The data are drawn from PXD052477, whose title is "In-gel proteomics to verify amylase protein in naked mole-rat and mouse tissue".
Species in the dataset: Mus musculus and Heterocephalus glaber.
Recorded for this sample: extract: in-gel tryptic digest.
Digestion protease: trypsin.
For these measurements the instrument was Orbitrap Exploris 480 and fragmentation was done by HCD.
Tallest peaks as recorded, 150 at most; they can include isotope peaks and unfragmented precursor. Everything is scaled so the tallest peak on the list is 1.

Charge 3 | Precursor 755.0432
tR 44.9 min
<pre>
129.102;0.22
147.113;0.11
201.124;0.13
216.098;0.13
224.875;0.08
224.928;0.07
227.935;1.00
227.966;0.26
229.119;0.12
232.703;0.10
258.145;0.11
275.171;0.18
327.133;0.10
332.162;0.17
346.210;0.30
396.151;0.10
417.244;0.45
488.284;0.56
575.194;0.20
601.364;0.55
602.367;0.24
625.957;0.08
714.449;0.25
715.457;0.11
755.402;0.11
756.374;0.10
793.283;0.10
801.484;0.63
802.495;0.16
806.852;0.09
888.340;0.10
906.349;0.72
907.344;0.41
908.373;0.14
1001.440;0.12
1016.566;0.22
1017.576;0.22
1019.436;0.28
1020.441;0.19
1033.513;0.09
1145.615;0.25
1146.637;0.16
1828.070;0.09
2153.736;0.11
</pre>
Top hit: IW[+31.9898]SQDEDIVESQSILAAAQK
Match probability: 0.90
Modifications: dioxidation on W2; Formula: C97H155N25O37; Matched intensity: 66%; Bonds covered: 13 of 19; From protein: Glutathione S-transferase kappa (Gstk1, G5C2L7); Organism: Heterocephalus glaber; Observed mass: 2262.108 Da; Order not fixed by the main ion series: I1-W2, S3-D7, S11-Q12
Annotated peaks: 129.102 y1-H2O+; 147.113 y1+; 201.124 int SI; 216.098 int SQ; 229.119 int DI; 258.145 y2-NH3+; 275.171 y2+; 332.162 b2+; 346.210 y3+; 417.244 y4+; 488.284 y5+; 601.364 y6+; 602.367 y6+ 13C; 714.449 y7+; 715.457 y7+ 13C; 801.484 y8+; 802.495 y8+ 13C; 888.340 b7-H2O+; 906.349 b7+; 1001.440 b8-H2O+; 1016.566 y10+; 1017.576 y10+ 13C; 1019.436 b8+; 1020.441 b8+ 13C; 1145.615 y11+